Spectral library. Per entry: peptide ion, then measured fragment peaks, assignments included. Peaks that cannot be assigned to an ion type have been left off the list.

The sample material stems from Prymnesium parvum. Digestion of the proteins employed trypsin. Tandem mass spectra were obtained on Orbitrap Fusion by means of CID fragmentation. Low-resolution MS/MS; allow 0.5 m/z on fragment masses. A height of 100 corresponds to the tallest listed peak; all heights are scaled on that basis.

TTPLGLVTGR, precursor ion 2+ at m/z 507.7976
157.1(3%) [y1-H2O]
175.1(10%) [y1 or a2]
203.1(20%) [b2]
333.2(5%) [y3]
406.8(100%) [y8²⁺]
413.3(7%) [b4]
432.2(9%) [y4]
470.3(3%) [b5]
498.7(49%) [precursor-H2O²⁺]
545.4(4%) [y5]
583.4(3%) [b6]
602.4(10%) [y6]
812.5(39%) [y8]
813.5(20%) [y8 13C]
Confidence: very high, 99%

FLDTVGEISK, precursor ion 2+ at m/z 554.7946
233.2(36%) [a2]
234.1(4%) [y2]
261.1(28%) [b2]
347.2(4%) [y3]
376.2(14%) [b3]
476.3(5%) [y4]
477.3(11%) [b4]
533.3(46%) [y5]
545.8(47%) [precursor-H2O²⁺]
548.4(7%) [a5]
558.2(3%) [b5-H2O]
576.3(15%) [b5]
632.4(14%) [y6]
633.3(4%) [b6]
733.4(17%) [y7]
830.4(5%) [y8-H2O]
847.5(10%) [a8]
848.5(100%) [y8]
875.4(3%) [b8]
961.5(3%) [y9]
Confidence: very high, 99%

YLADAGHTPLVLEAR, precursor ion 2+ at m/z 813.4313
246.3(11%) [y2]
249.1(10%) [a2]
375.2(11%) [y3]
488.4(13%) [y4]
573.4(15%) [b6-H2O or y11-H2O²⁺]
582.4(10%) [y11²⁺]
675.4(24%) [y13²⁺]
700.4(15%) [y6]
728.4(34%) [b7]
729.3(8%) [b7 13C]
797.5(100%) [y7]
798.5(24%) [y7 13C]
804.4(97%) [precursor-H2O²⁺]
829.5(31%) [b8]
830.3(10%) [b8 13C]
898.6(45%) [y8]
899.4(8%) [y8 13C]
1035.7(33%) [y9]
1036.7(10%) [y9 13C]
1092.7(37%) [y10]
1093.7(21%) [y10 13C]
1163.7(15%) [y11]
1380.7(18%) [b13]
1381.8(11%) [b13 13C]
Confidence: very high, 99%

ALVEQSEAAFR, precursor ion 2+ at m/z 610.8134
185.1(26%) [b2]
284.2(40%) [b3]
322.2(66%) [y2]
393.3(48%) [y3]
413.2(36%) [b4]
464.2(45%) [y4]
518.8(91%) [y9²⁺]
541.3(61%) [b5]
593.2(62%) [y5]
601.8(62%) [precursor-H2O²⁺]
628.4(22%) [b6]
663.4(20%) [y6-NH3]
680.3(69%) [y6]
808.3(33%) [y7]
828.5(18%) [b8]
899.4(43%) [b9]
937.5(100%) [y8]
938.4(36%) [y8 13C]
1036.6(33%) [y9]
1037.4(20%) [y9 13C]
1046.5(24%) [b10]
Confidence: very high, 99%